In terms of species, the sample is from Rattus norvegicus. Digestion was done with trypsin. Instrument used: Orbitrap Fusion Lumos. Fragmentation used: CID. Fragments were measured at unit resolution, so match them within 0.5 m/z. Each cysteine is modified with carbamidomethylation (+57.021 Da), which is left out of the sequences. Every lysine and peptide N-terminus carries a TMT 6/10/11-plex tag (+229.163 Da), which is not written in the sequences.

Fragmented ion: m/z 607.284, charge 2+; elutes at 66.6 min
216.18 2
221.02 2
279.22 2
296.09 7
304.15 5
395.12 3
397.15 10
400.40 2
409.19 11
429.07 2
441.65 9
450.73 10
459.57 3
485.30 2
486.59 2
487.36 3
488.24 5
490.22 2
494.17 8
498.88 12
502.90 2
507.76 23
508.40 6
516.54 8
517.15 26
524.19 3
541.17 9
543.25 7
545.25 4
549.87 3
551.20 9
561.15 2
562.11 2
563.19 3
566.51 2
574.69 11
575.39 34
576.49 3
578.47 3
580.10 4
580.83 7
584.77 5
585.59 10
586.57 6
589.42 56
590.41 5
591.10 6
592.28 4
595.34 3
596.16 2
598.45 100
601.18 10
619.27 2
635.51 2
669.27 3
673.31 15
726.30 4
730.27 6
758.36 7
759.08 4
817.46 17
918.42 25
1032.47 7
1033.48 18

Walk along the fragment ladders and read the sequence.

In neutral form, the 2+ precursor at m/z 607.284 has a mass of 1212.553 Da.

y fragments, read from the C-terminus, starting with one water and one proton (19.018):
y2 296.09: +277.07 = tentatively N + Y, order unknown
y3 397.15: +101.06 = T
y5 541.17: +144.02 = tentatively G + S, order unknown
y6 669.27: +128.10 = Q
y7 726.30: +57.03 = G
The last y ion falls 487.26 short of MH+, which corresponds to a gap consistent with E + E, after taking off the terminal +229.16

In the b series, reading runs from the N-terminus and begins at a proton (1.007):
b? 488.24: +487.23 = a gap consistent with E + E, after taking off the terminal +229.16
b? 545.25: +57.01 = G
b? 673.31: +128.06 = Q
b? 730.27: +56.96 = G
b? 817.46: +87.19 = S
b? 918.42: +100.96 = T
b? 1032.47: +114.05 = N
MH+ less water exceeds the last b ion by 163.08, corresponding to Y

So far the sequence reads [487.23]GQGSTNY, with masses in place of the unread parts.

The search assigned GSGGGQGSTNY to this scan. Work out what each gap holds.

(+229.16)-GSGG accounts for the 487.23 gap (calc. 487.259).
The whole peptide comes to 1212.557 Da, against 1212.553 measured.

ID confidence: 99%
Ions assigned: 296.09 y2, 397.15 y3, 488.24 b4, 524.19 y5-NH3, 541.17 y5, 545.25 b5, 598.45 p-H2O^2+, 669.27 y6, 673.31 b6, 726.30 y7, 730.27 b7, 817.46 b8, 918.42 b9, 1032.47 b10